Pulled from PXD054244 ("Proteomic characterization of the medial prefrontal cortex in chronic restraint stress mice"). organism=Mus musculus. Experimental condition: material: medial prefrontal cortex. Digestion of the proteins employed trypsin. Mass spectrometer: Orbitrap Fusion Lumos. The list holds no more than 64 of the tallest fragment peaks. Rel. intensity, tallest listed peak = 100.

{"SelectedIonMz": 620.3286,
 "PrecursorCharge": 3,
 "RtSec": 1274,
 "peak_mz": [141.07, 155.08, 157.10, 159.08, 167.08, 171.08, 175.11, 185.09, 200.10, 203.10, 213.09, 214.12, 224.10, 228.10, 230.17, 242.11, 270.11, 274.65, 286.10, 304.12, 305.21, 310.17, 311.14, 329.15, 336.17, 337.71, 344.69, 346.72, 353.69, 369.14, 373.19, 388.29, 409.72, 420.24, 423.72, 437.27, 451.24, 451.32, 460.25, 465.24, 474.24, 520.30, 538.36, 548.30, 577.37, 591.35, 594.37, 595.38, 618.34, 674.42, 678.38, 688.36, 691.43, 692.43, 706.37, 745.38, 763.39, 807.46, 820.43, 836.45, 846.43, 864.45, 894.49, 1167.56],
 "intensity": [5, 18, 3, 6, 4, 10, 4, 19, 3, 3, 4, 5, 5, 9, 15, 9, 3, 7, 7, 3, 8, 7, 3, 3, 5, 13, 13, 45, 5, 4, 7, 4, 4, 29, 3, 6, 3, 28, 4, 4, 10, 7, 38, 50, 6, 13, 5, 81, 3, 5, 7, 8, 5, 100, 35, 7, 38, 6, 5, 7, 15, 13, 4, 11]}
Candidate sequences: {"[TMTpro]-DQASGTTSDPGSK[TMTpro]": 0.99}
Mods: a TMTpro tag on the N-terminus and a TMTpro tag on K13 | Elemental formula: C64[13C]14H129N17[15N]4O30 | Theoretical neutral mass: 1857.9565 Da | Share of listed intensity explained: 81% | Bond coverage: 11 of 12 | Protein match: Membrane-associated phosphatidylinositol transfer protein 2 (Pitpnm2, Q6ZPQ6) | Measured neutral mass: 1857.964 Da
Assignments:
* 692.43 = y4
* 595.38 = y3
* 548.30 = b2
* 346.72 = y4++
* 763.39 = b5
* 538.36 = y2
* 706.37 = b4
* 420.24 = b1
* 451.32 = y1
* 185.09 = int. DP-CO
* 155.08 = int. PG
* 846.43 = b6-H2O
* 337.71 = y4-H2O++
* 864.45 = b6
* 591.35 = a3
* 1167.56 = b9
* 242.11 = int. PGS
* 305.21 = tag ion
* 688.36 = b4-H2O
* 836.45 = a6
* 286.10 = int. TSD-H2O
* 678.38 = a4
* 520.30 = a2
* 745.38 = b5-H2O
* 807.46 = y5
* 159.08 = int. AS
* 577.37 = y3-H2O
* 141.07 = int. AS-H2O
* 224.10 = int. PGS-H2O
* 674.42 = y4-H2O
* 894.49 = y6
* 175.11 = int. TT-CO
* 213.09 = int. DP
* 203.10 = int. TT
* 200.10 = int. QA
* 304.12 = int. TSD
* 270.11 = int. DPG